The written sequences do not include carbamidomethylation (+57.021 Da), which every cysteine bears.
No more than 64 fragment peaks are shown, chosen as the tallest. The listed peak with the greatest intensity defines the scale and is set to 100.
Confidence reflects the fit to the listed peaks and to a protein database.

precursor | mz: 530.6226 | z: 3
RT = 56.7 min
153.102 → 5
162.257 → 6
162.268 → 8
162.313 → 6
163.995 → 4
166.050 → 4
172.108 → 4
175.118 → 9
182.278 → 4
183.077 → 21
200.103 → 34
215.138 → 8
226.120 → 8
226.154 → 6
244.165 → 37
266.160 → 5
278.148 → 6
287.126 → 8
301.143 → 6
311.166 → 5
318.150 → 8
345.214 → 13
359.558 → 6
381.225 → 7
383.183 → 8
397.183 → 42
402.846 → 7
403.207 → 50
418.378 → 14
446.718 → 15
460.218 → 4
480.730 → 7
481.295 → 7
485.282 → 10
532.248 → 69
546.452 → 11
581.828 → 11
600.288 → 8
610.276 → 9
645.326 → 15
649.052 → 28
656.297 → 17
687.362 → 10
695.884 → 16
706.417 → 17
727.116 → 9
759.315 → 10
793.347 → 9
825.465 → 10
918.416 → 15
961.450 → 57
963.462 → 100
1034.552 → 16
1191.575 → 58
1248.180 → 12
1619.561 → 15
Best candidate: AQLDKQAETFITPK (90%)
Modifications: none | Molecular formula: C71H116N18O23 | Theoretical neutral mass: 1588.8461 Da | Error: -0.1 ppm | Backbone bonds with an ion: 6 of 13 | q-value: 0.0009 | From protein: Microtubule-associated protein (LOC113053035, A0A6P6KM76) | Residues: 812-825 | Measured neutral mass: 1588.846 Da | Order taken from the database: A1-Q2, L3-D4, Q6-E8, T9-I11, P13-K14
Fragment ions: 172.108 a(2); 183.077 b(2)-NH3; 200.103 b(2); 226.154 y(2)-H2O; 244.165 y(2); 345.214 y(3); 581.828 y(10)++; 695.884 y(12)++; 706.417 y(6); 1034.552 y(9)

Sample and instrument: Sample: Carassius carassius. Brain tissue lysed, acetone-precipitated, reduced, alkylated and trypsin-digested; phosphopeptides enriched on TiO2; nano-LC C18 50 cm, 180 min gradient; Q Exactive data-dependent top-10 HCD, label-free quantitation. Experimental condition: material: brain; extract: phosphopeptides (TiO2 enrichment). Proteins were cut into peptides with trypsin. Instrument: Q Exactive.